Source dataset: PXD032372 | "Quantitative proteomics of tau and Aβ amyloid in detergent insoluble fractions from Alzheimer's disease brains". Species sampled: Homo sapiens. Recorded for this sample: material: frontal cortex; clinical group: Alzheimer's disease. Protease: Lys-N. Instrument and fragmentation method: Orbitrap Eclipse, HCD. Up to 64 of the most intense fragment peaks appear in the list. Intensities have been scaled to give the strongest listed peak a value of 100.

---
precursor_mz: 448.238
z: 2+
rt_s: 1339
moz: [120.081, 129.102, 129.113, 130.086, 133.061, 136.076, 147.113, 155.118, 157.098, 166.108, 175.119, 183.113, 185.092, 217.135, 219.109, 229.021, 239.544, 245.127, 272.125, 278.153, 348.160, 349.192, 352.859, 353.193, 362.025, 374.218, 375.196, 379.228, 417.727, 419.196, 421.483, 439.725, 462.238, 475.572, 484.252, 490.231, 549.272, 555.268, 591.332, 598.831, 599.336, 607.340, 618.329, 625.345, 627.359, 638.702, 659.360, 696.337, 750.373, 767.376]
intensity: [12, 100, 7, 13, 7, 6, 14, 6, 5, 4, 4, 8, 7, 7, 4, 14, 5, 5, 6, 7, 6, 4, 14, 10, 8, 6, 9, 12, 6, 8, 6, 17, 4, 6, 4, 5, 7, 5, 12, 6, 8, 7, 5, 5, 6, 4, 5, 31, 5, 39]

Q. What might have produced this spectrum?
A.
- KAFAEAMK (confidence 99%)

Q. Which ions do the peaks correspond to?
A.
- y1-H2O, 129.102
- y7, 767.376
- y6, 696.337
- prec-NH3++, 439.725
- y1, 147.113
- y1-NH3, 130.086
- imm F, 120.081
- int AFAE, 419.196
- b2-NH3, 183.113
- y2, 278.153
- y5, 549.272
- int AEA, 272.125
- b6, 618.329
- y3, 349.192

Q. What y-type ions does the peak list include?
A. y1, y2, y3, y5, y6 and y7.

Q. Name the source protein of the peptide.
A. Succinate-semialdehyde dehydrogenase, mitochondrial (ALDH5A1, P51649), residues 358 to 365.

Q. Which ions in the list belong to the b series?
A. b6.

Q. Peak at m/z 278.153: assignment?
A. The peak at m/z 278.153 belongs to y2, i.e. the last 2 residues (MK), charge 1+.